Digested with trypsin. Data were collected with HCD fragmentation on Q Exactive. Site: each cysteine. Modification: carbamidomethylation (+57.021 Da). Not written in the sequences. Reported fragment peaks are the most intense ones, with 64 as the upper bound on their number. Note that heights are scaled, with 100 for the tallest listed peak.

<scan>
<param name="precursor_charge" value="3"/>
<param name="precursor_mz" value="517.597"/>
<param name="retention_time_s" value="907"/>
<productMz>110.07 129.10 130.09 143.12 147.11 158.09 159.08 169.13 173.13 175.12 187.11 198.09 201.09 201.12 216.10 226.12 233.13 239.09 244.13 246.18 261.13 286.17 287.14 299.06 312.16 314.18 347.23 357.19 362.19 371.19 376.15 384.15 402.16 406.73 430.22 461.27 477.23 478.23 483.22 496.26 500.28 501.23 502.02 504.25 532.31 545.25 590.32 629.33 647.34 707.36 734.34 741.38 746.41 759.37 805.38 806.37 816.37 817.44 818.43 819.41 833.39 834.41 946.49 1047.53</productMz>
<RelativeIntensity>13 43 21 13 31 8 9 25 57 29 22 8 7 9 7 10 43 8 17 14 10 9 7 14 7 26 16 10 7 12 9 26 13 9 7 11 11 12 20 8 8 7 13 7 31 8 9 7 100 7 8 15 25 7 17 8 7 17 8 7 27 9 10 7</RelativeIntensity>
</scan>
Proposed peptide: M[+15.9949]IDKTEAVDANTVK [99%]
Molecular formula: C64H111N17O25S | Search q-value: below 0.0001 | Order taken from the database: M1-I2
Fragment assignments: 147.11 -> y1, 246.18 -> y2, 347.23 -> y3, 461.27 -> y4, 532.31 -> y5, 647.34 -> y6, 746.41 -> y7, 817.44 -> y8, 946.49 -> y9, 1047.53 -> y10, 261.13 -> b2, 376.15 -> b3, 504.25 -> b4, 734.34 -> b6, 805.38 -> b7, 129.10 -> y1-H2O, 130.09 -> y1-NH3, 629.33 -> y6-H2O, 312.16 -> b3-CH4SO, 741.38 -> b7-CH4SO, 501.23 -> b9-H2O(2+), 233.13 -> a2, 496.26 -> p-CH4SO(3+), 402.16 -> internal DANT